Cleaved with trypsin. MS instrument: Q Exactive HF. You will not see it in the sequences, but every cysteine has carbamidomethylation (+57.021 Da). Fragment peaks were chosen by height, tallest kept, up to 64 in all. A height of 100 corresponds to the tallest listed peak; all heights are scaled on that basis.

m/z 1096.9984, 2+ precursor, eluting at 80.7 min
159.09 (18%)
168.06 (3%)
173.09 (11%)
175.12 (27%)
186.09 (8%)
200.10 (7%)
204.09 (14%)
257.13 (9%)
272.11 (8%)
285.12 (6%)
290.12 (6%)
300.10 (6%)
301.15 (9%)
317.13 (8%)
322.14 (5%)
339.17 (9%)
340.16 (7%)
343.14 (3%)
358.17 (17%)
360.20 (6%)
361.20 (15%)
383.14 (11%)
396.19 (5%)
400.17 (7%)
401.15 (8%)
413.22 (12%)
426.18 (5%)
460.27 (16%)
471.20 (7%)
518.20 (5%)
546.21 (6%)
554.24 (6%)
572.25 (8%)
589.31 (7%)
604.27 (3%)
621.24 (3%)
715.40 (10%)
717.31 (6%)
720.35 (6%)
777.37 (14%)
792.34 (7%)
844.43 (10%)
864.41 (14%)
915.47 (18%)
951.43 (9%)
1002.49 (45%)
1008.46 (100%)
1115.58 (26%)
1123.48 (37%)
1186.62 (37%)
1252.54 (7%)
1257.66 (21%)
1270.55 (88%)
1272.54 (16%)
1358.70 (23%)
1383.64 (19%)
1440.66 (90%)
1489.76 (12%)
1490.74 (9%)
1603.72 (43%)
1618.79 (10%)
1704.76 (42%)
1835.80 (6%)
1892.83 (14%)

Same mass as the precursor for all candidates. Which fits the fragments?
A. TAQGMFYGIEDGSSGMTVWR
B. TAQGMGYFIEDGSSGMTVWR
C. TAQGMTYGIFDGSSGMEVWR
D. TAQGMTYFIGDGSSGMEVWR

C fits best.

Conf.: 0.90
Assigned peaks: 159.09 = imm(W); 173.09 = b2; 175.12 = y1; 186.09 = int(QG); 200.10 = int(AQ); 257.13 = int(AQG); 272.11 = int(GMT-H2O); 290.12 = int(GMT); 301.15 = b3; 317.13 = int(QGM); 322.14 = int(TYG); 340.16 = b4-H2O; 358.17 = b4; 361.20 = y2; 460.27 = y3; 471.20 = b5-H2O; 572.25 = b6-H2O; 589.31 = y4; 720.35 = y5; 777.37 = y6; 792.34 = b8-H2O; 864.41 = y7; 951.43 = y8; 1008.46 = y9; 1123.48 = y10; 1252.54 = y11-H2O; 1270.55 = y11; 1383.64 = y12; 1440.66 = y13; 1603.72 = y14; 1704.76 = y15; 1835.80 = y16; 1892.83 = y17